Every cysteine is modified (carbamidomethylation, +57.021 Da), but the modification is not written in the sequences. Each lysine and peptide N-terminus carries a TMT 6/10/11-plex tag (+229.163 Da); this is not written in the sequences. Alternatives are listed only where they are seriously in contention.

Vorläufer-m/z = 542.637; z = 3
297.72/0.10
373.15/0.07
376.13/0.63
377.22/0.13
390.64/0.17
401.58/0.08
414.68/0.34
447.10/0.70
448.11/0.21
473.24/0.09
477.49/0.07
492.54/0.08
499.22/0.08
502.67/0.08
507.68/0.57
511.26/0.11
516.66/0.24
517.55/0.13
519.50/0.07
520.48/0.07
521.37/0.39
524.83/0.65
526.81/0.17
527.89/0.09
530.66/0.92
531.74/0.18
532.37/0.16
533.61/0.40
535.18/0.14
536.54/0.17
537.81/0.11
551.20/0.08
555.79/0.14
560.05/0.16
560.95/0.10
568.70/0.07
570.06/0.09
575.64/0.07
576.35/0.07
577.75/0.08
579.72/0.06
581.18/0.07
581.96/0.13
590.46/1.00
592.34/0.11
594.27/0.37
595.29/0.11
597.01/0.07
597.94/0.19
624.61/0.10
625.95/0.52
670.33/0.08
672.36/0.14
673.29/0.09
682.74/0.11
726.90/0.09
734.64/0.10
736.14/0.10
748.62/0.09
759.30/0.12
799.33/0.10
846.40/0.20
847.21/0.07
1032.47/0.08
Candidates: {"ETVLSSWM[Oxidation]AK": 0.99}
PTMs: oxidation on M8
Calculated monoisotopic mass: 1624.8900 Da
Explained intensity: 49%
Bond coverage: 6 of 9
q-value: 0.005
Measured neutral mass: 1624.889 Da
Order not fixed by the main ion series: E1-L4
Fragment matches: 590.46: b8^2 | 447.10: y2 | 376.13: y1 | 507.68: b7-H2O^2 | 625.95: b9^2 | 594.27: y3 | 414.68: b6-H2O^2 | 516.66: b7^2 | 448.11: y2 M+1 | 846.40: b6 | 536.54: parent-H2O^3 | 390.64: y4^2 | 672.36: b4 | 377.22: y1 M+1 | 759.30: b5 | 595.29: y3 M+1 | 297.72: y3^2 | 1032.47: b7 | 847.21: b6 M+1 | 581.18: b8-H2O^2 | 576.35: y3-H2O

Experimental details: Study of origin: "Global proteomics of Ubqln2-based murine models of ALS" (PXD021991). Organisms in this study: Homo sapiens and Mus musculus. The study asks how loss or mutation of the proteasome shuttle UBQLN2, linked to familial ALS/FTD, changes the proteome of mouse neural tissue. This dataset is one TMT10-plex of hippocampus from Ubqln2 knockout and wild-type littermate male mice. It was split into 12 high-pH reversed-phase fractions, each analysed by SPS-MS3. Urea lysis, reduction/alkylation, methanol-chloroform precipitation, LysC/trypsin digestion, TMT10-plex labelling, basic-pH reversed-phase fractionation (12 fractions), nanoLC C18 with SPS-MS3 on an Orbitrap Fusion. Sample details: material: hippocampus; tmt channels: Ubqln2 knockout and wild type littermates mixed; method: TMT10-plex SPS-MS3, Orbitrap Fusion; fraction: 6. Proteins were digested with trypsin. How were the ions fragmented? By CID. Fragment tolerance: 0.5 m/z.